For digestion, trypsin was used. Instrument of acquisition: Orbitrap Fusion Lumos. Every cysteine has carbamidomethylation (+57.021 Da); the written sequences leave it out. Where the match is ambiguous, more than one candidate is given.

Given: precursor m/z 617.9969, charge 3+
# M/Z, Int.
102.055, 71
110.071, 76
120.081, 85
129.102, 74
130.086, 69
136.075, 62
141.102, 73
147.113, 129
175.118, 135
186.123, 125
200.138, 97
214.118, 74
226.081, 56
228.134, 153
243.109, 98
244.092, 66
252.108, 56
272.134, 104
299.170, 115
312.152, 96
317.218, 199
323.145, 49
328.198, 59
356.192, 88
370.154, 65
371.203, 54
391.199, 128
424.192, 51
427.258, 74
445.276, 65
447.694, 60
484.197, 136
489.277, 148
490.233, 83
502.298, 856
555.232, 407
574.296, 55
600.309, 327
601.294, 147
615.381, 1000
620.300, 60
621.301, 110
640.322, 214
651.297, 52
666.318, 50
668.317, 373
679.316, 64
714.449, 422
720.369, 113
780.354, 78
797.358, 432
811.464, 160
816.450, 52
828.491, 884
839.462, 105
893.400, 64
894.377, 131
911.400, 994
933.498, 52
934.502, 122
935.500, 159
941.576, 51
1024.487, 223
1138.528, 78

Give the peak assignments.
y1 at 147.113; y3 at 317.218; y4 at 445.276; y5 at 502.298; y6 at 615.381; y7 at 714.449; y8 at 828.491; y9 at 941.576; b3 at 370.154; b4 at 484.197; b5 at 555.232; b6 at 668.317; b7 at 797.358; b8 at 911.400; b9 at 1024.487; b10 at 1138.528; y1-H2O at 129.102; y1-NH3 at 130.086; y8-NH3 at 811.464; b8-NH3 at 894.377; b8-NH3++ at 447.694; a6 at 640.322; internal NV-CO at 186.123; internal NI-CO at 200.138; internal NV at 214.118; internal EN-H2O at 226.081; internal NI at 228.134; internal GQG at 243.109; internal EN at 244.092; internal HN at 252.108; internal NAL at 299.170; internal HNA at 323.145; internal IGQG at 356.192; internal THNA at 424.192; immonium E at 102.055; immonium H at 110.071

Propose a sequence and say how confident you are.
MTHNALENINVIGQGLK (confident)